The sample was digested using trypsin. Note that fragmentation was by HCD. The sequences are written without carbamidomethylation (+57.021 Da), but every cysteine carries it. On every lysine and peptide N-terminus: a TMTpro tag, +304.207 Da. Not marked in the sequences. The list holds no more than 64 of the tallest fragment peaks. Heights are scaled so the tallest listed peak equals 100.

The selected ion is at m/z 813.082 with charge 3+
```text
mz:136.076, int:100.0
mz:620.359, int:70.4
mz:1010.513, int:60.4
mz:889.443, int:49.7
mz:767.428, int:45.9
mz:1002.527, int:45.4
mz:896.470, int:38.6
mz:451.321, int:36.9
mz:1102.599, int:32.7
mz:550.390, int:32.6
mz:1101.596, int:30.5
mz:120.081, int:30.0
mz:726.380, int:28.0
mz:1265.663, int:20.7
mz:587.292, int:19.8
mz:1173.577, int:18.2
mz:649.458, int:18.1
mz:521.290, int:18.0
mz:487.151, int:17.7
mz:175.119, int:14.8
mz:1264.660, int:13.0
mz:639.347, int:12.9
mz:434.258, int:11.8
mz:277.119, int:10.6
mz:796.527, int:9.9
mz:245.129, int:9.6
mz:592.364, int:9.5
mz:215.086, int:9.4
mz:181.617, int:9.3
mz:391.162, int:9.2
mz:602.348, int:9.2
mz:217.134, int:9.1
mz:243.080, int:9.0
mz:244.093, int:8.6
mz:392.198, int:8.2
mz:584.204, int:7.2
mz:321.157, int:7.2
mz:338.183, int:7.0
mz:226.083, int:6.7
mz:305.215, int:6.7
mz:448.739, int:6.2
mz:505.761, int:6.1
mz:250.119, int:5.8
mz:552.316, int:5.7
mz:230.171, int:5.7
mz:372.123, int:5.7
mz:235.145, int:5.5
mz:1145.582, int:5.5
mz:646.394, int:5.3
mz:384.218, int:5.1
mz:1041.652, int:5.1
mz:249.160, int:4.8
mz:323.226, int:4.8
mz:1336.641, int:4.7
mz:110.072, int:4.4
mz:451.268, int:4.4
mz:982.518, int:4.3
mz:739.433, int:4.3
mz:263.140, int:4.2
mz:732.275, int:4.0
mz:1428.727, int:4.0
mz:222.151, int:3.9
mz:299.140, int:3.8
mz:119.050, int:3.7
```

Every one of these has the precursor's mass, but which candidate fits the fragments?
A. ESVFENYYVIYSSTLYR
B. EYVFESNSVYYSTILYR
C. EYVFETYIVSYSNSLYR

(A)
b and y ions matched to peaks: 18 for A, 6 for B and 4 for C.

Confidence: very strong, 99%
Interpreted peaks: 136.076: imm(Y), 620.359: b3, 1010.513: b6, 889.443: y7, 767.428: b4, 1002.527: y8, 896.470: b5, 1102.599: y9 M+1, 1101.596: y9, 120.081: imm(F), 726.380: y6, 1173.577: b7, 521.290: b2, 175.119: y1, 1264.660: y10, 639.347: y5, 434.258: b1, 277.119: internal FE, 592.364: a3, 391.162: internal FEN, 602.348: b3-H2O, 244.093: internal EN, 321.157: y2-NH3, 338.183: y2, 226.083: internal EN-H2O, 305.215: whole tag, 552.316: y4, 235.145: internal YV-CO, 1145.582: a7, 1336.641: b8, 451.268: y3, 982.518: a6, 739.433: a4, 263.140: internal YV